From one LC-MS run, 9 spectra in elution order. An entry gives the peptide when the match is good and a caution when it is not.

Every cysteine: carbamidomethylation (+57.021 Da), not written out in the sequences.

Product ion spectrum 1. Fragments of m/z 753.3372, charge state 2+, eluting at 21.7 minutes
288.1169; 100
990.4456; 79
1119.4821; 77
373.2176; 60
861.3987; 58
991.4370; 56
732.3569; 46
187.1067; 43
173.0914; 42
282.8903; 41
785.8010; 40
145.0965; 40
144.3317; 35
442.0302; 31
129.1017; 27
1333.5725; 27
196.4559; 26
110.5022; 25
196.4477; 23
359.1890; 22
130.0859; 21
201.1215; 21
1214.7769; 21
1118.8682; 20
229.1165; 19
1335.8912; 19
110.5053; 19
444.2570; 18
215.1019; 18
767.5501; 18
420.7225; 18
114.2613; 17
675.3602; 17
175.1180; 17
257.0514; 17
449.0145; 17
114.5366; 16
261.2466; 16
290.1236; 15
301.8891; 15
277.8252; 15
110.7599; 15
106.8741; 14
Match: TADVEEESNSAPTR
Probability correct: 99%
Modifications: none
Theoretical neutral mass: 1504.6641 Da
Protein: DNA excision repair protein ERCC-8 (ERCC8, A0A671UBJ4)
Protein positions: 368-381
Precursor neutral mass: 1504.660 Da
Peak assignments: b3 288.1169 | y9 990.4456 | y10 1119.4821 | y3 373.2176 | y8 861.3987 | y7 732.3569 | int. DV-CO 187.1067 | b2 173.0914 | a2 145.0965 | y12 1333.5725 | int. VE-CO 201.1215 | int. VE 229.1165 | y4 444.2570 | int. DV 215.1019 | y1 175.1180

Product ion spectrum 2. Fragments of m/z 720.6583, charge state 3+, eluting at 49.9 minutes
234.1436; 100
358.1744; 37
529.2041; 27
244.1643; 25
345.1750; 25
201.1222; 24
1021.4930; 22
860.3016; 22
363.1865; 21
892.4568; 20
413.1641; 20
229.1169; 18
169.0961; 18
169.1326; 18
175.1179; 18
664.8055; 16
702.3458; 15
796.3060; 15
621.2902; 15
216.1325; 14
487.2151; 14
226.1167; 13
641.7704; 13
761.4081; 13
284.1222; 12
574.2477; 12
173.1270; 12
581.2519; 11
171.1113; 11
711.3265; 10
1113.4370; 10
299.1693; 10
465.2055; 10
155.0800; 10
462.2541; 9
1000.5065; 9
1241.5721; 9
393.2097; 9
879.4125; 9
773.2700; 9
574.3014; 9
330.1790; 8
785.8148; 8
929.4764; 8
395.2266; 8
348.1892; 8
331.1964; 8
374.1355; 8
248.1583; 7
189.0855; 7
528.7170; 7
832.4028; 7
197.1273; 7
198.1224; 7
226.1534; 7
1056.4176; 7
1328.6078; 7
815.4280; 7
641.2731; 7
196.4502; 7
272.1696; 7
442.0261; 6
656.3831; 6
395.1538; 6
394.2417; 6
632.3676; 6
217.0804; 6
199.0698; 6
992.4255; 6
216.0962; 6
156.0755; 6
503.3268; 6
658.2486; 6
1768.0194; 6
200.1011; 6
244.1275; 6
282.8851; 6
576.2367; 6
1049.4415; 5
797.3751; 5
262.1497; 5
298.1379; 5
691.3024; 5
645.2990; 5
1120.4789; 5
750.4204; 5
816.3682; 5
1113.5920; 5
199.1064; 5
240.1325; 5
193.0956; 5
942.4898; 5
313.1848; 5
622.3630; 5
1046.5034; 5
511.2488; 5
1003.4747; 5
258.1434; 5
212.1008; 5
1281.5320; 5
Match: VAQPADEPAPAGPVSDEPM(+15.99)EH
Probability correct: 90%
Modifications: oxidation on M19
Theoretical neutral mass: 2158.9477 Da
Protein: Proteasome subunit alpha type (PSMA1, A0A671YN64)
Protein positions: 248-268
Precursor neutral mass: 2158.953 Da
Peak assignments: y4 529.2041 | y7 860.3016 | y7-CH4SO 796.3060 | b2 171.1113 | b7 711.3265 | y10 1113.4370 | b3 299.1693 | y4-CH4SO 465.2055 | b9 879.4125 | y6 773.2700 | y9++ 528.7170 | y9 1056.4176 | y12++ 641.2731 | y9-CH4SO 992.4255 | y1 156.0755 | y5 658.2486 | y10-CH4SO 1049.4415 | y11-CH4SO 1120.4789 | y12 1281.5320

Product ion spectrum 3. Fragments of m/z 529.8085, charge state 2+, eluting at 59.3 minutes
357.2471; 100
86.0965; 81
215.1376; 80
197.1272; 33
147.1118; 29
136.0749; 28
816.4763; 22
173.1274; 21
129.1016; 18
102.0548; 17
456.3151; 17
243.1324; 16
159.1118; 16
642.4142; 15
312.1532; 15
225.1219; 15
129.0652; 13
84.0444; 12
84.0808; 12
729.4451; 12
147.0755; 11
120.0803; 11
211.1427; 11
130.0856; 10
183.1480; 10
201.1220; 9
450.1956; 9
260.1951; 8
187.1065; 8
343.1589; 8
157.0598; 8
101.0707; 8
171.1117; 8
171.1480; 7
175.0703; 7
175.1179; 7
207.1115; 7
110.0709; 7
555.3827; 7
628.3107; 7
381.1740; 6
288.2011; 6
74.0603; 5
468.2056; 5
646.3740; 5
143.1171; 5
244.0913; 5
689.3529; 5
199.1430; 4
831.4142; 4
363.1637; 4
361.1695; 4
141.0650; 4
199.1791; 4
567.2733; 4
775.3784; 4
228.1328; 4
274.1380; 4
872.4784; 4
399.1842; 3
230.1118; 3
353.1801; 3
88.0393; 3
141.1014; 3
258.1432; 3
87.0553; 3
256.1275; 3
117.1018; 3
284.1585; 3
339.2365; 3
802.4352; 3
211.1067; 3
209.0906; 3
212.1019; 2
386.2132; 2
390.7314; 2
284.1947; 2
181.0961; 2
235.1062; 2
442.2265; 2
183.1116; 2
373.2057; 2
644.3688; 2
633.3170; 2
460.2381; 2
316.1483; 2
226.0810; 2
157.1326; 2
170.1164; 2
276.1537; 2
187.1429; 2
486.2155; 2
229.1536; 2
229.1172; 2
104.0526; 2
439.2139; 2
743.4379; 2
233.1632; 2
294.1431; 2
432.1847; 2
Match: ELSSSVVPLK
Probability correct: 99%
Modifications: none
Theoretical neutral mass: 1057.6019 Da
Protein: Envoplakin-like (LOC115575925, A0A671U1Y1)
Protein positions: 373-382
Precursor neutral mass: 1057.602 Da
Peak assignments: y3 357.2471 | imm L/I 86.0965 | a2 215.1376 | int. VP 197.1272 | y1 147.1118 | y8 816.4763 | int. LS-CO 173.1274 | y1-H2O 129.1016 | a1 102.0548 | y4 456.3151 | b2 243.1324 | int. SV-CO 159.1118 | y6 642.4142 | b3-H2O 312.1532 | b2-H2O 225.1219 | imm E-H2O 84.0444 | imm K-NH3 84.0808 | y7 729.4451 | int. SS-CO 147.0755 | int. PL 211.1427 | y1-NH3 130.0856 | int. PL-CO 183.1480 | int. LS 201.1220 | y2 260.1951 | int. SV 187.1065 | int. SS-H2O 157.0598 | int. VV-CO 171.1480 | int. SS 175.0703 | y5 555.3827 | int. VV 199.1430 | int. SSSV 361.1695 | int. SSV 274.1380 | b4-H2O 399.1842 | int. SSV-H2O 256.1275 | y3-H2O 339.2365 | int. LS-H2O 183.1116 | int. SSVV 373.2057 | b5-H2O 486.2155

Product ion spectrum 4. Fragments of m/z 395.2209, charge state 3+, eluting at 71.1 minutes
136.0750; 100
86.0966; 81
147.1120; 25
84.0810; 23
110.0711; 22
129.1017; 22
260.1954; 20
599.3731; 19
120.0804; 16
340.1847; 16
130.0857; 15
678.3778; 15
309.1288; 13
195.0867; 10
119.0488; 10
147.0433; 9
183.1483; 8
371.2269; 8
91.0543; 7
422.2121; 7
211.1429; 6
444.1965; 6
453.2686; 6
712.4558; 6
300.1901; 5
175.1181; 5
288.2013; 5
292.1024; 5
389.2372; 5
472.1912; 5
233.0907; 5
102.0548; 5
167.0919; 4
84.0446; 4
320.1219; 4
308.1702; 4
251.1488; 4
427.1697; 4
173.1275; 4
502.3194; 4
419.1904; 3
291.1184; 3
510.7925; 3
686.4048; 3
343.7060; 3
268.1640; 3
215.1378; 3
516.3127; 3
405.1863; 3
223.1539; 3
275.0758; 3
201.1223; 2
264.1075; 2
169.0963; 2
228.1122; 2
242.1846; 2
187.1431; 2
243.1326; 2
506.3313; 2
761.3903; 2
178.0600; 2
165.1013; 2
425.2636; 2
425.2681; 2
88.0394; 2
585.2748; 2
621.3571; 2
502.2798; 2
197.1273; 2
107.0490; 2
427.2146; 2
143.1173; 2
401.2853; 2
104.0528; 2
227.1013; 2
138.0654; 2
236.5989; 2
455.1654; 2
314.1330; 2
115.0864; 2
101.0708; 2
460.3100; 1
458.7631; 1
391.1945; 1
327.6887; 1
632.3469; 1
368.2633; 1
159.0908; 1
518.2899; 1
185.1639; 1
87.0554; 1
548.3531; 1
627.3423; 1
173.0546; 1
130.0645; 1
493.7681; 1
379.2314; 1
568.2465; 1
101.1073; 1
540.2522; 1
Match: YNGHLPIEIK
Probability correct: 99%
Modifications: none
Theoretical neutral mass: 1182.6397 Da
Protein: Nicotinamide phosphoribosyltransferase (NAMPT, A0A671Z1Z0)
Protein positions: 110-119
Precursor neutral mass: 1182.641 Da
Peak assignments: imm Y 136.0750 | imm L/I 86.0966 | y1 147.1120 | imm K-NH3 84.0810 | imm H 110.0711 | y1-H2O 129.1017 | y2 260.1954 | y5 599.3731 | int. PIE 340.1847 | y1-NH3 130.0857 | int. NGH 309.1288 | int. GH 195.0867 | int. LP-CO 183.1483 | y3-H2O 371.2269 | int. NGHL 422.2121 | int. LP 211.1429 | a4 444.1965 | int. LPIE 453.2686 | y6 712.4558 | y5++ 300.1901 | y3 389.2372 | b4 472.1912 | imm E 102.0548 | int. GH-CO 167.0919 | imm E-H2O 84.0446 | int. GHL 308.1702 | int. HL 251.1488 | y4 502.3194 | y9++ 510.7925 | int. IE-CO 215.1378 | int. HL-CO 223.1539 | y2-H2O 242.1846 | int. IE 243.1326 | y7++ 425.2636 | b5 585.2748 | y9-NH3++ 502.2798 | b4++ 236.5989 | b4-NH3 455.1654 | imm N 87.0554 | b5-NH3 568.2465 | imm K 101.1073

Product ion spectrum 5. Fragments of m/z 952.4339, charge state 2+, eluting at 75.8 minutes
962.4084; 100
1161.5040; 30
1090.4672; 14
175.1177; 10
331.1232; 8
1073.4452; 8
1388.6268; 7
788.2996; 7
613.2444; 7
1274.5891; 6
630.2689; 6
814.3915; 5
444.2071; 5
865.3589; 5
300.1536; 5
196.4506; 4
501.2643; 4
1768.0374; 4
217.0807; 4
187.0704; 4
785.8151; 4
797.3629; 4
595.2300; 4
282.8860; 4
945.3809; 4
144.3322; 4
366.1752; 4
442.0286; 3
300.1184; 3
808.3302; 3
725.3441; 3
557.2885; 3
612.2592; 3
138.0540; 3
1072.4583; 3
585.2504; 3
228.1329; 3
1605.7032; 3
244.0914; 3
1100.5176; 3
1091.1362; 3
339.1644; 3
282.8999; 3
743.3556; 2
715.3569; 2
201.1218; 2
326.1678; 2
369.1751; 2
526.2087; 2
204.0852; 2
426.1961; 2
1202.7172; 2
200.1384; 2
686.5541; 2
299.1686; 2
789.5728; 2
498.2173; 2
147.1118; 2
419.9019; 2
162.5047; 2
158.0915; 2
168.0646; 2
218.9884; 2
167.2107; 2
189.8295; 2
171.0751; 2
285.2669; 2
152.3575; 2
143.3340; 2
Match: GEISENIAQPGPNCFDR
Probability correct: 99%
Modifications: only the fixed ones
Theoretical neutral mass: 1902.8530 Da
Protein: Regulator of G-protein signaling 1 (RGS13, A0A671VPF3)
Protein positions: 80-96
Precursor neutral mass: 1902.853 Da
Peak assignments: y8 962.4084 | y10 1161.5040 | y9 1090.4672 | y1 175.1177 | int. SEN 331.1232 | y9-NH3 1073.4452 | y12 1388.6268 | b6-NH3 613.2444 | y11 1274.5891 | b6 630.2689 | b8 814.3915 | int. ISEN 444.2071 | y7 865.3589 | b3 300.1536 | int. SE 217.0807 | b2 187.0704 | b8-NH3 797.3629 | y8-NH3 945.3809 | int. PGPN 366.1752 | y6 808.3302 | b7-H2O 725.3441 | b6-H2O 612.2592 | y9-H2O 1072.4583 | int. NI 228.1329 | int. EN 244.0914 | b7 743.3556 | a7 715.3569 | int. IS 201.1218 | b4-H2O 369.1751 | int. PGPNC 526.2087 | int. NI-CO 200.1384 | int. NIA 299.1686 | b5-H2O 498.2173 | y1-NH3 158.0915

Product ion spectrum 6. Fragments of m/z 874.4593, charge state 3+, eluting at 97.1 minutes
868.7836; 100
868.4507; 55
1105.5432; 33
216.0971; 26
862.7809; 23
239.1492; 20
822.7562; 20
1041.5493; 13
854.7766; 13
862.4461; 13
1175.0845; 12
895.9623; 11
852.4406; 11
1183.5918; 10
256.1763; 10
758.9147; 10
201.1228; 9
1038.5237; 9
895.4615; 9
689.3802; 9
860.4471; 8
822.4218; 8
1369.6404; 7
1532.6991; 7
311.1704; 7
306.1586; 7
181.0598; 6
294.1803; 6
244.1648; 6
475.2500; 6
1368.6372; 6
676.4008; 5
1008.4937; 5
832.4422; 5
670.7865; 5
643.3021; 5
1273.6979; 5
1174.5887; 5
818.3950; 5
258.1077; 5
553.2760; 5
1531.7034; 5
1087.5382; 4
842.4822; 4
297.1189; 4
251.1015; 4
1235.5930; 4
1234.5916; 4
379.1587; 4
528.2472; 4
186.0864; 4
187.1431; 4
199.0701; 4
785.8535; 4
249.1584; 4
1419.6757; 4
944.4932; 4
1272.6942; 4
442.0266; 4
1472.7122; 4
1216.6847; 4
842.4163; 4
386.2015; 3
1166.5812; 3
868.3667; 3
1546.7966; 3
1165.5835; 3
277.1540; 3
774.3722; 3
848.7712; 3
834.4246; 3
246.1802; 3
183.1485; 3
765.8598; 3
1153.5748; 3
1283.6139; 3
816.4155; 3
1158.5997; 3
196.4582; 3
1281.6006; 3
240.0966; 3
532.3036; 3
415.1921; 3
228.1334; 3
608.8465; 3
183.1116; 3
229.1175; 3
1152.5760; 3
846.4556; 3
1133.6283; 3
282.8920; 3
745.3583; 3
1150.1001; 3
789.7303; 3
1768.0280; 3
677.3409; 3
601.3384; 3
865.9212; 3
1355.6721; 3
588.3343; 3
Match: VRPPLEQSRPLQDSADRLQEMR
Probability correct: 60%
Precursor neutral mass: 2620.356 Da
Peak assignments: precursor-NH3+++ 868.7836 | precursor-H2O+++ 868.4507 | y9 1105.5432 | int. QS 216.0971 | b2-NH3 239.1492 | y20-NH3++ 1175.0845 | b16++ isotope 895.9623 | y20++ 1183.5918 | b2 256.1763 | b13++ 758.9147 | b16++ 895.4615 | y2 306.1586 | y6 832.4422 | y20-H2O++ 1174.5887 | int. EQ 258.1077 | y9++ 553.2760 | y9-H2O 1087.5382 | b20++ 1158.5997 | int. EQ-H2O 240.0966 | b9++ 532.3036 | b20-NH3++ 1150.1001

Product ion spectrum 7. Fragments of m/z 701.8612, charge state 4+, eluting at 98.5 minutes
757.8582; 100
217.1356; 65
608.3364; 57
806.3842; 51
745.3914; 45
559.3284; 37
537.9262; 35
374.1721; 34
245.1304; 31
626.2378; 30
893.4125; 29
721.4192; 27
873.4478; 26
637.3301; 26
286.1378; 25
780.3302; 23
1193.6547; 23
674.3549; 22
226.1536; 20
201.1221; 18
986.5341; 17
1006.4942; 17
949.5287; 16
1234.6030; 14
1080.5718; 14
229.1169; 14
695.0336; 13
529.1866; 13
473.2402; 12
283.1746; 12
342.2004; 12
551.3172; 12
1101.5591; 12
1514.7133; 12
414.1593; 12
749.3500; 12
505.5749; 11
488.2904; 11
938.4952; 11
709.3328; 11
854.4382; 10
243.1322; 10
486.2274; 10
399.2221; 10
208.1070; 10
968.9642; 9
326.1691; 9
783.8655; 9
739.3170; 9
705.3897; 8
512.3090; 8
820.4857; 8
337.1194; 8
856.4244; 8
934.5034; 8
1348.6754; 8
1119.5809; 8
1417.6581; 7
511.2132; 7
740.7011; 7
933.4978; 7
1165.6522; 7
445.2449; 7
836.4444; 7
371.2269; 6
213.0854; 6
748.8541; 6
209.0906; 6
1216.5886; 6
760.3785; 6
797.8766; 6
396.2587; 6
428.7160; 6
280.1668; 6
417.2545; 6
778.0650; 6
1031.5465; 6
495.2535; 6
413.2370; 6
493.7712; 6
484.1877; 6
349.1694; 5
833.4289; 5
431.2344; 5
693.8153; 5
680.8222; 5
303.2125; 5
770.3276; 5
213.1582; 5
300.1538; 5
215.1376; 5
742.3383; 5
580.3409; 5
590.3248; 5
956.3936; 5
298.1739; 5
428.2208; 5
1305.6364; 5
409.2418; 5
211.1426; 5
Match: MLEVLGPKPDLPPGGSDDLQADAANRK
Probability correct: 99%
Modifications: none
Theoretical neutral mass: 2803.4174 Da
Protein: Gelsolin (GSN, A0A671YZN2)
Protein positions: 259-285
Precursor neutral mass: 2803.416 Da
Peak assignments: y15++ 757.8582 | a2 217.1356 | y16++ 806.3842 | y7 745.3914 | y5 559.3284 | y16+++ 537.9262 | b3 374.1721 | b2 245.1304 | y8 873.4478 | b11 1193.6547 | y6 674.3549 | int. PK 226.1536 | int. EV-CO 201.1221 | y9 986.5341 | b10 1080.5718 | int. EV 229.1169 | int. PGGSDD 529.1866 | b4 473.2402 | int. GPK 283.1746 | int. LEV 342.2004 | int. PKPDL 551.3172 | y10 1101.5591 | y15 1514.7133 | int. PGGSD 414.1593 | y15-NH3++ 749.3500 | y15+++ 505.5749 | y4 488.2904 | y14++ 709.3328 | int. LE 243.1322 | int. EVLG 399.2221 | y19++ 968.9642 | int. PDL 326.1691 | y8-NH3 856.4244 | y14 1417.6581 | int. PPGGSD 511.2132 | a11 1165.6522 | a4 445.2449 | int. PD 213.0854 | y15-H2O++ 748.8541 | y11 1216.5886 | y16-NH3++ 797.8766 | int. LGPK 396.2587 | y8-NH3++ 428.7160 | y5++ 280.1668 | y3 417.2545 | y23+++ 778.0650 | y9++ 493.7712 | y13++ 680.8222 | y2 303.2125 | int. VL 213.1582 | int. LE-CO 215.1376 | y8-H2O++ 428.2208 | int. LP 211.1426

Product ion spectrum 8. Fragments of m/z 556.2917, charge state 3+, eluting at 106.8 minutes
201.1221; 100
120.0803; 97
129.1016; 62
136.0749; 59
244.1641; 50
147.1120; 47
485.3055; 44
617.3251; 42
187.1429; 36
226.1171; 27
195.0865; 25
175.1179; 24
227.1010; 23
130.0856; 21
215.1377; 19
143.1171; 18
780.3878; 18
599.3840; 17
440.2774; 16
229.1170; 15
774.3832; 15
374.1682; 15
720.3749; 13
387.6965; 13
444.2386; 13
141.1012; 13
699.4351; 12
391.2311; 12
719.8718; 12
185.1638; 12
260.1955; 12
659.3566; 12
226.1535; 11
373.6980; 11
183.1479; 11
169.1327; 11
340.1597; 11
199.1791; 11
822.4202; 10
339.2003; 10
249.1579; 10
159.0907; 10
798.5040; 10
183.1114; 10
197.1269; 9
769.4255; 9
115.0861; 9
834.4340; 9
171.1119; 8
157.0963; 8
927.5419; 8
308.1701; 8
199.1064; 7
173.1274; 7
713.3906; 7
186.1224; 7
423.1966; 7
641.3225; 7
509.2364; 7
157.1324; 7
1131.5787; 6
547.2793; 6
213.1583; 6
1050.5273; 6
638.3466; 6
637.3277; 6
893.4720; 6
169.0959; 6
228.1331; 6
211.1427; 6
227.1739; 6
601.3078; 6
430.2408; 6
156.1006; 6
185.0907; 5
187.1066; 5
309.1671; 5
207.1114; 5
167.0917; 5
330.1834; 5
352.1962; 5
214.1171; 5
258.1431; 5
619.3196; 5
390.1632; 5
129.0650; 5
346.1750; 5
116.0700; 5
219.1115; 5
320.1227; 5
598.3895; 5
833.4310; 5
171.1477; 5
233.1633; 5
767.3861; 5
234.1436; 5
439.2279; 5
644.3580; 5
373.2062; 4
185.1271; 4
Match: DIGHITHLYPEFPK
Probability correct: 99%
Modifications: none
Theoretical neutral mass: 1665.8515 Da
Protein: Signal transducer and activator of transcription (stat6, A0A671XTV0)
Protein positions: 630-643
Precursor neutral mass: 1665.853 Da
Peak assignments: a2 201.1221 | imm F 120.0803 | y1-H2O 129.1016 | imm Y 136.0749 | y2 244.1641 | y1 147.1120 | y5 617.3251 | int. IT-CO 187.1429 | int. GH 195.0865 | int. PE 227.1010 | y1-NH3 130.0856 | int. IT 215.1377 | int. IG-CO 143.1171 | y6 780.3878 | b2 229.1170 | b7 774.3832 | int. PEF 374.1682 | y12++ isotope 720.3749 | b7++ 387.6965 | b8++ 444.2386 | y3 391.2311 | y12++ 719.8718 | y2-H2O 226.1535 | int. IT-H2O 197.1269 | int. IG 171.1119 | int. IGH 308.1701 | int. PE-CO 199.1064 | b4 423.1966 | y9 1131.5787 | b9 1050.5273 | b6 637.3277 | y7 893.4720 | y5++ 309.1671 | int. GH-CO 167.0917 | int. HIT 352.1962 | a3 258.1431 | b6-H2O 619.3196 | int. YPE 390.1632

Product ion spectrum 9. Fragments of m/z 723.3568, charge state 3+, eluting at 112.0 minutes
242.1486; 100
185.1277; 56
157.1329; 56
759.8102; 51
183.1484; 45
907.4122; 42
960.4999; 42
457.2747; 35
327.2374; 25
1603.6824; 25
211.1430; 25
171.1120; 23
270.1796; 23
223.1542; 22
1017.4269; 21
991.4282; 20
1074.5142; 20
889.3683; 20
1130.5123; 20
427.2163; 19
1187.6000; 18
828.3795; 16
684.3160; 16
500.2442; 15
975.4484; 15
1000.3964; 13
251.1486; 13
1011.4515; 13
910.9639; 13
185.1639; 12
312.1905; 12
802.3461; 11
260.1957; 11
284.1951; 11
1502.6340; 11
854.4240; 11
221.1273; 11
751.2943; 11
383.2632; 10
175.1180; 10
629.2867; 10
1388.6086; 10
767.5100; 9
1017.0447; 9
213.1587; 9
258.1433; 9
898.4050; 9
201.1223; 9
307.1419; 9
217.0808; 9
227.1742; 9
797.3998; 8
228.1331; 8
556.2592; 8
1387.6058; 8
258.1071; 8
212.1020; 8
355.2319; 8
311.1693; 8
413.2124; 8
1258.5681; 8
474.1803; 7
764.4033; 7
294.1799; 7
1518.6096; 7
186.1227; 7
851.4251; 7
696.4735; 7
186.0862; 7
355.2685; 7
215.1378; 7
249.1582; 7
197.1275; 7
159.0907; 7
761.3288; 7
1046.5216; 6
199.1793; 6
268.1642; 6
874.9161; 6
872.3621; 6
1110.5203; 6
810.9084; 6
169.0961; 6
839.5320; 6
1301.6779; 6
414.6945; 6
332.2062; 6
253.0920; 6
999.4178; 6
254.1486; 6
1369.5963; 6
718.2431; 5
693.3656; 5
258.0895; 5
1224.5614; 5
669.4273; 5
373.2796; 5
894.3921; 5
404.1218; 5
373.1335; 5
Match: ALGLPITDEQIQEMESHEK
Probability correct: 99%
Modifications: none
Theoretical neutral mass: 2167.0467 Da
Protein: Adenylosuccinate lyase (ADSL, A0A671WJR6)
Protein positions: 72-90
Precursor neutral mass: 2167.049 Da
Peak assignments: b3 242.1486 | b2 185.1277 | a2 157.1329 | y15++ 907.4122 | a4 327.2374 | y13 1603.6824 | y8 1017.4269 | y7 889.3683 | y9 1130.5123 | int. PITD 427.2163 | int. PITDEQ 684.3160 | y4 500.2442 | y8-NH3 1000.3964 | int. PIT 312.1905 | y13++ 802.3461 | int. LGL 284.1951 | y12 1502.6340 | y5 629.2867 | y11 isotope 1388.6086 | y2-H2O 258.1433 | y15-H2O++ 898.4050 | int. PITDE 556.2592 | y11 1387.6058 | b4 355.2319 | y3 413.2124 | y10 1258.5681 | int. TDEQ 474.1803 | int. PIT-H2O 294.1799 | int. GLP 268.1642 | y8-H2O 999.4178 | y11-H2O 1369.5963 | int. DEQ 373.1335

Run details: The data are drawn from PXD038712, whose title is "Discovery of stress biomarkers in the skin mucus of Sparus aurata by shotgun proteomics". Sample origin: Sparus aurata. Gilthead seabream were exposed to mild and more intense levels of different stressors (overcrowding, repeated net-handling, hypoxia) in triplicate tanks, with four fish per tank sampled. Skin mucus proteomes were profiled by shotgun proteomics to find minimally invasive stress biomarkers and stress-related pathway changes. Sample conditions: material: skin mucus; treatment: hypoxia. Digestion protease: trypsin. The instrument used was Q Exactive.